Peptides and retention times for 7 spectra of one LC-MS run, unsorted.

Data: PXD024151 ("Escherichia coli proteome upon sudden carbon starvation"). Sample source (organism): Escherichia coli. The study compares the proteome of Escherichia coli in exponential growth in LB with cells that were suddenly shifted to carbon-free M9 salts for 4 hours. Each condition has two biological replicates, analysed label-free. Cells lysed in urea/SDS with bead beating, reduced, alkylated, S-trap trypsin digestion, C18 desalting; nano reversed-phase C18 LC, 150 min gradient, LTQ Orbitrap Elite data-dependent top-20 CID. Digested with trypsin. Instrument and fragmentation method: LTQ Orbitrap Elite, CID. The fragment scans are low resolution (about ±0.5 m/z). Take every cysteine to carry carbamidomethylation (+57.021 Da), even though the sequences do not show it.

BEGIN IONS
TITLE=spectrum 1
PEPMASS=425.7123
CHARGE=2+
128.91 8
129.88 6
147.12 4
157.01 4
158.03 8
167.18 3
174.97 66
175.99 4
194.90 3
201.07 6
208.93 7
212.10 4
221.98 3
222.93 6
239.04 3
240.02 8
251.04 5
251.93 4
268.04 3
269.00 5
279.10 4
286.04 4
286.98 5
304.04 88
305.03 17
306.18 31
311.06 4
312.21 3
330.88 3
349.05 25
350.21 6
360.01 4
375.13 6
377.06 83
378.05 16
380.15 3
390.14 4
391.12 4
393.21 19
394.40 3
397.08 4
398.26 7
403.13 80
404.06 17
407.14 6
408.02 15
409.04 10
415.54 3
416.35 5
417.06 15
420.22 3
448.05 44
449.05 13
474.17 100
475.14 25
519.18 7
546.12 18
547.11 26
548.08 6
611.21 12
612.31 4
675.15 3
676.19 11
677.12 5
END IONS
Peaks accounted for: 474.17: y4 | 304.04: y2 | 377.06: b3 | 403.13: y3 | 174.97: y1 | 448.05: b4 | 306.18: y5 2+ | 547.11: b5 | 475.14: y4 isotope | 349.05: a3 | 404.06: y3 isotope | 378.05: b3 isotope | 449.05: b4 isotope | 611.21: y5 | 676.19: b6 | 240.02: b2 | 158.03: y1-NH3 | 519.18: a5 | 222.93: b2-NH3 | 548.08: b5 isotope | 677.12: b6 isotope | 286.98: y2-NH3 | 360.01: b3-NH3 | 612.31: y5 isotope | 157.01: y1-H2O | 286.04: y2-H2O | 221.98: b2-H2O
Leading candidate: [-17.0265]-QQHAVER
Confidence: very high, 98%
Other candidates: none in contention
Recorded at 10.0 min

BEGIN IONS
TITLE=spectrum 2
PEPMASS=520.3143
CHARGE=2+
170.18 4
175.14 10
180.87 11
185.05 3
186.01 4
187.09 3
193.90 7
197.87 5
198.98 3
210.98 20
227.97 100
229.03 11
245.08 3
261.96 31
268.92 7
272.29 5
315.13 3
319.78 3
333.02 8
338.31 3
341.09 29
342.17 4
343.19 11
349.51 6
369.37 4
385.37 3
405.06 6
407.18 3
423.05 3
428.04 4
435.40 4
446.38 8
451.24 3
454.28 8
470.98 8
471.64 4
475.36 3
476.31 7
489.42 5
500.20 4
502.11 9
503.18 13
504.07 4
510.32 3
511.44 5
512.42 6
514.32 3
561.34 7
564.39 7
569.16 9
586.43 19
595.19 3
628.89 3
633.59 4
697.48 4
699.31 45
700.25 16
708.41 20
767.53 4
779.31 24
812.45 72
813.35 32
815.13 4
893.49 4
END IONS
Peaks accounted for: 227.97: b2 | 812.45: y7 | 699.31: y6 | 813.35: y7 isotope | 341.09: b3 | 210.98: b2-NH3 | 586.43: y5 | 700.25: y6 isotope | 343.19: y3 | 569.16: b5 | 893.49: b8 | 697.48: b6
Leading candidate: VQIIDQPVK
Confidence: very high, 99%
Other candidates: none in contention
Recorded at 56.0 min

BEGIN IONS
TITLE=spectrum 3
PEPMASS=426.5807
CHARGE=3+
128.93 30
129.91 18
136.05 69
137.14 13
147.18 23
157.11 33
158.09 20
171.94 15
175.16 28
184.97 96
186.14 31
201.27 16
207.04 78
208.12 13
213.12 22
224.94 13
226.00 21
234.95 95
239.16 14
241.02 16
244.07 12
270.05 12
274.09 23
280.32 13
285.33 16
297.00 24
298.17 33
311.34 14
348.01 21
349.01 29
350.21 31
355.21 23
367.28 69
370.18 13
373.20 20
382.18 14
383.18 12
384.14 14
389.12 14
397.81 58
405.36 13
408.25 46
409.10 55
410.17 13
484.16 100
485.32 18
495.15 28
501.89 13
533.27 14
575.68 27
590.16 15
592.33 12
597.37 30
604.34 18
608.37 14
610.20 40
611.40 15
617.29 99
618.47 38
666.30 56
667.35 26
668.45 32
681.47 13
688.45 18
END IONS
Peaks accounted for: 484.16: b4 | 184.97: a2 or b3 2+ | 136.05: immonium Y | 367.28: y3 | 397.81: y7 2+ | 610.20: y5 | 668.45: b6 | 597.37: b5 | 495.15: y4 | 147.18: y1 | 213.12: b2 | 485.32: b4 isotope | 611.40: y5 isotope | 533.27: y9 2+
Leading candidate: VIRDLADKYGK
Confidence: very high, 99%
Other candidates: none in contention
Recorded at 38.6 min

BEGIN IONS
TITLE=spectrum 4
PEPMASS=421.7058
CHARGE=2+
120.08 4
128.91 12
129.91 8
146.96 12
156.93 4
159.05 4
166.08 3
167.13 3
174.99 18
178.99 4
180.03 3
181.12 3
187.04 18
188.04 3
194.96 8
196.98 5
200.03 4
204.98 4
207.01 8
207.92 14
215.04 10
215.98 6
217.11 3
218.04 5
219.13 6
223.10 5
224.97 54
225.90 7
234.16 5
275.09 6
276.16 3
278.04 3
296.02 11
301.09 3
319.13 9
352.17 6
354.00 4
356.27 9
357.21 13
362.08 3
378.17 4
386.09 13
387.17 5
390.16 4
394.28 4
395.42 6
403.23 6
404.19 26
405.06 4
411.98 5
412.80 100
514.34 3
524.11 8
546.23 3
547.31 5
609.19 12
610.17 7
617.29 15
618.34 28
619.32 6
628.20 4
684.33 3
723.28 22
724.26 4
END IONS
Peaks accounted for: 412.80: parent-H2O 2+ | 723.28: b6 | 187.04: a2 | 609.19: b5 | 215.04: b2 | 352.17: b3 | 234.16: y2 | 196.98: b2-H2O | 628.20: y5 | 120.08: y1
Leading candidate: TIHQENT
Confidence: high, 85%
Other candidates: anything else (very low, 15%)
Recorded at 8.5 min

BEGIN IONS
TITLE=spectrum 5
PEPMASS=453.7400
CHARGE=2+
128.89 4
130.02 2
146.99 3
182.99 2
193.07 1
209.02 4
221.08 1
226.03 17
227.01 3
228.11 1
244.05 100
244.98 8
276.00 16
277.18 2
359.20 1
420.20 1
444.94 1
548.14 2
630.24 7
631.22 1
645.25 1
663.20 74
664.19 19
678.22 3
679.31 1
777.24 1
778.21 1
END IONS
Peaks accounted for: 244.05: y2 | 663.20: b6 | 664.19: b6 isotope | 226.03: y2-H2O | 128.89: y1-H2O | 146.99: y1 | 548.14: b5 | 645.25: b6-H2O
Leading candidate: GYAQKDPK
Confidence: very high, 99%
Other candidates: none in contention
Recorded at 7.7 min

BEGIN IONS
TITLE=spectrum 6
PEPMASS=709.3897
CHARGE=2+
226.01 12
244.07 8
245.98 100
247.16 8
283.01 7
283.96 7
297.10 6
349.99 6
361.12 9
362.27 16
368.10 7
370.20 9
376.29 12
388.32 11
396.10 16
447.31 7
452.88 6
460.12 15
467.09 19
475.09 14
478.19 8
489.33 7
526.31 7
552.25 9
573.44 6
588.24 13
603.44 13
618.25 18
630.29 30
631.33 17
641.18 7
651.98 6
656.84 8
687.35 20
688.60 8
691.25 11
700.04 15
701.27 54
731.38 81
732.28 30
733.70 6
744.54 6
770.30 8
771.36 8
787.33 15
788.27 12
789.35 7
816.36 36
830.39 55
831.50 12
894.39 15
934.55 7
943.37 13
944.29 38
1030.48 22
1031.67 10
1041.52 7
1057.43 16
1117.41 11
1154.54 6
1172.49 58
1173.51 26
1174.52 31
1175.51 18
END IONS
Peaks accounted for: 245.98: y2 | 731.38: y7 | 1172.49: b12 | 830.39: y8 | 701.27: parent-NH3 2+ | 1174.52: y12 | 630.29: y6 | 732.28: y7 isotope | 1173.51: b12 isotope | 1030.48: y10 | 687.35: b7 | 1175.51: y12 isotope | 1057.43: b11 | 460.12: y4 | 475.09: b5 | 943.37: y9 | 588.24: b6 | 226.01: b2-H2O | 831.50: y8 isotope | 1117.41: y11 | 1031.67: y10 isotope | 370.20: b4-H2O | 361.12: y3 | 770.30: b8-H2O | 244.07: b2 | 283.96: b3-NH3 | 283.01: b3-H2O | 651.98: y13 2+ | 1154.54: b12-H2O
Leading candidate: DKGSSLVTGIVDAR
Confidence: very high, 99%
Other candidates: none in contention
Recorded at 86.7 min

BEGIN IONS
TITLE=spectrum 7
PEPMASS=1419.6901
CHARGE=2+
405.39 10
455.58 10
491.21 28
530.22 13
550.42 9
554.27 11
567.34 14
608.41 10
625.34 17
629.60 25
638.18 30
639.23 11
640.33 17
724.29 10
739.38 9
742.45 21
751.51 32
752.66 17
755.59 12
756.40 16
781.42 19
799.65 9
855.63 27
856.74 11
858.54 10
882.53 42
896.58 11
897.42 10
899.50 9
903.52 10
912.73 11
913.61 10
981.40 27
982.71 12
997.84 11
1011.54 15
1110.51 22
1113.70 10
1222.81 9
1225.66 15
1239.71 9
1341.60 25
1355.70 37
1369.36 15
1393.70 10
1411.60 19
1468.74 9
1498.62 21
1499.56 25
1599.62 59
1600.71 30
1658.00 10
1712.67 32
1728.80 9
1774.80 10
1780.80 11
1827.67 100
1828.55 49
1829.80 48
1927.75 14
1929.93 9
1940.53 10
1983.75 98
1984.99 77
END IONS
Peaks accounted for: 1827.67: y17 | 1983.75: y19 | 1599.62: y15 | 1828.55: y17 isotope | 882.53: y8 | 1712.67: y16 | 751.51: y7 | 1600.71: y15 isotope | 638.18: y6 | 491.21: y5 | 855.63: b8 | 981.40: y9 | 1499.56: y14 isotope | 1110.51: y10 | 742.45: b7 | 1498.62: y14 | 1411.60: y13 | 752.66: y7 isotope | 1011.54: b10 | 1225.66: y11 | 639.23: y6 isotope | 856.74: b8 isotope | 724.29: b7-H2O | 1728.80: b17 | 1239.71: b12
Leading candidate: LVDGDELIGVDLTSGEDEVMLFSAEGK
Confidence: very high, 99%
Other candidates: none in contention
Recorded at 148.2 min